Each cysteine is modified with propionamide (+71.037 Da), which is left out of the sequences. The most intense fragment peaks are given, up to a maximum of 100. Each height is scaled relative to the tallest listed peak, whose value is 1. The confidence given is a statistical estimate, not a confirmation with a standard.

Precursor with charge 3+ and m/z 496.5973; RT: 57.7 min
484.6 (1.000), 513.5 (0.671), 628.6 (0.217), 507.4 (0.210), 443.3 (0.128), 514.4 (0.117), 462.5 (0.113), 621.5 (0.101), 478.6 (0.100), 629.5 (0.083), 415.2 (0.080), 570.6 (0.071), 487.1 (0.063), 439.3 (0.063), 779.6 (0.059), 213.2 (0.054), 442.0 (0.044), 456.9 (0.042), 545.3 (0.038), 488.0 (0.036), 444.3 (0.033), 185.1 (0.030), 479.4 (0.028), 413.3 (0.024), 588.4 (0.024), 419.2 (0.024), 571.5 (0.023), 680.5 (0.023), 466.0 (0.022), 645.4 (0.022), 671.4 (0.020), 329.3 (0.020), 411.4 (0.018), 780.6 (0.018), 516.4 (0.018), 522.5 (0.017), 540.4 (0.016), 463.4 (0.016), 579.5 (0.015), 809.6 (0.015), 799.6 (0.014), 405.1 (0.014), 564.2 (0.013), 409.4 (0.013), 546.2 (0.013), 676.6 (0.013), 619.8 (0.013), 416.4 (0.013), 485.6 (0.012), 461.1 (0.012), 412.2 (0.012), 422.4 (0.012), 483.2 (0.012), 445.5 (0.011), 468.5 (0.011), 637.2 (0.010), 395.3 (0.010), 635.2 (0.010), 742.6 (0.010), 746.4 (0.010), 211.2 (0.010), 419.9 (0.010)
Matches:
1) EVDLTLATGGPGMVK (probable, 90%)
Precursor error: -0.0 ppm | Explained intensity: 33% | Bonds covered: 3 of 14 | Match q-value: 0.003 | Taxon: Clostridioides difficile | Neutral mass: 1486.770 Da
Assigned peaks:
b8-H2O(2+) 413.3
b4-H2O 439.3
y10-H2O(2+) 456.9
y10(2+) 466.0
y11-H2O(2+) 507.4
y5-H2O 513.5
y5-H2O iso1 514.4
y6 588.4
y13-H2O(2+) or b13(2+) 621.5
y7 645.4

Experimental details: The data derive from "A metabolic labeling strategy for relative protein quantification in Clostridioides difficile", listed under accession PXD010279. Sampled organism(s): Clostridioides difficile 630. Protease: trypsin. Instrument = LTQ Orbitrap Velos; fragmentation = CID. The fragment scans are low resolution (about ±0.5 m/z).